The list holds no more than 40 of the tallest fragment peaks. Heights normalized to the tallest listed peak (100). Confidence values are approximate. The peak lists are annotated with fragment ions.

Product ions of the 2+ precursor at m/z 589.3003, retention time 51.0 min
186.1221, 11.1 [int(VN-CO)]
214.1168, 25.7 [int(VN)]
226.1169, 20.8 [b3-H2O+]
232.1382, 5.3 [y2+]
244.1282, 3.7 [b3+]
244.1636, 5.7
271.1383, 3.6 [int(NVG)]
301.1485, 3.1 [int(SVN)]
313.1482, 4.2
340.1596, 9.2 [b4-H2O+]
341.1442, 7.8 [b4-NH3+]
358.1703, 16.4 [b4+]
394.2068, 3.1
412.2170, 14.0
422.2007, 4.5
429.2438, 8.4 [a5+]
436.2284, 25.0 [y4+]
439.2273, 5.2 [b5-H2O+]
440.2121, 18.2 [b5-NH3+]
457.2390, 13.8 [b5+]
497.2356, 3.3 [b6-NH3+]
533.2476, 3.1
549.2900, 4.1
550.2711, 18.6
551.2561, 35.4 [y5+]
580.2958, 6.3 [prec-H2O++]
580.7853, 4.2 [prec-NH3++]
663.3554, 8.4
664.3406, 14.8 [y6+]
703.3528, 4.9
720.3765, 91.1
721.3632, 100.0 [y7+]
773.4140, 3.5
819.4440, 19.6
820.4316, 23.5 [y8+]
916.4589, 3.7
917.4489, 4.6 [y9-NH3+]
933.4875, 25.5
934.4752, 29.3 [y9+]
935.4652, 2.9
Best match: GSVNVGIN[+0.9840]GFGR - highly likely
PTMs: deamidation on N8
Elemental formula: C50H80N16O17
Calculated monoisotopic mass: 1176.5887 Da
Mass error: -2.3 ppm
Bonds covered: 7 of 11
Protein match: Glyceraldehyde-3-phosphate dehydrogenase (Rt10032_c15g5469, A0A511KM39)
Protein positions: 29-40
Protein's organism: Rhodotorula toruloides
Precursor neutral mass: 1176.586 Da

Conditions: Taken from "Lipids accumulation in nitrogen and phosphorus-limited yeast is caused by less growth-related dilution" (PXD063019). Species listed for the study: Yarrowia lipolytica and Rhodotorula toruloides. Conditions of this sample: strain: IFO0880; material: cells; method: label-free data-dependent acquisition, Orbitrap Fusion Lumos. The protease used was trypsin. MS/MS fragmentation: HCD.